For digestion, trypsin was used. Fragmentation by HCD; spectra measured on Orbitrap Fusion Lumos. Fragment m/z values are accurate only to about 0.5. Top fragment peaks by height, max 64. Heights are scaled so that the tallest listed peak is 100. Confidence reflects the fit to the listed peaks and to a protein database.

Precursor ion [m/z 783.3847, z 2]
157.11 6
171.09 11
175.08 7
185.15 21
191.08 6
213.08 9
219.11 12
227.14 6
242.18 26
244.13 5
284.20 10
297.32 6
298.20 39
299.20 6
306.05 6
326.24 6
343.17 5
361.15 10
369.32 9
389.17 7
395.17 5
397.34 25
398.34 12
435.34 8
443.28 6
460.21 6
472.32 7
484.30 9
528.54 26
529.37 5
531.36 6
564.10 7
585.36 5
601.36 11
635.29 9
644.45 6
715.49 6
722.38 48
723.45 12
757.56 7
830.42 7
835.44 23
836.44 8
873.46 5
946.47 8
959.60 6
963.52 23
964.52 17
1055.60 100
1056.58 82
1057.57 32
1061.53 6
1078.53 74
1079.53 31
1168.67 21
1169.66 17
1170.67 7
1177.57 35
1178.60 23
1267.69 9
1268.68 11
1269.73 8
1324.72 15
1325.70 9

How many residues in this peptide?
Residues: 14.

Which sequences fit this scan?
GLAFVDQLSAEEMR (prob. 99%)

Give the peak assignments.
y1-H2O at 157.11 | b2 at 171.09 | y1 at 175.08 | b3 at 242.18 | y2 at 306.05 | b4 at 389.17 | y3 at 435.34 | b6-H2O at 585.36 | y5 at 635.29 | y6 at 722.38 | y6 M+1 at 723.45 | y7 at 835.44 | y7 M+1 at 836.44 | y8-NH3 at 946.47 | y8 at 963.52 | y8 M+1 at 964.52 | y9-NH3 at 1061.53 | y9 at 1078.53 | y9 M+1 at 1079.53 | y10 at 1177.57 | y10 M+1 at 1178.60 | y11 at 1324.72 | y11 M+1 at 1325.70

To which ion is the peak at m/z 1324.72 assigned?
The peak at m/z 1324.72 is the ion y11, which here means the last 11 residues (FVDQLSAEEMR), charge 1+.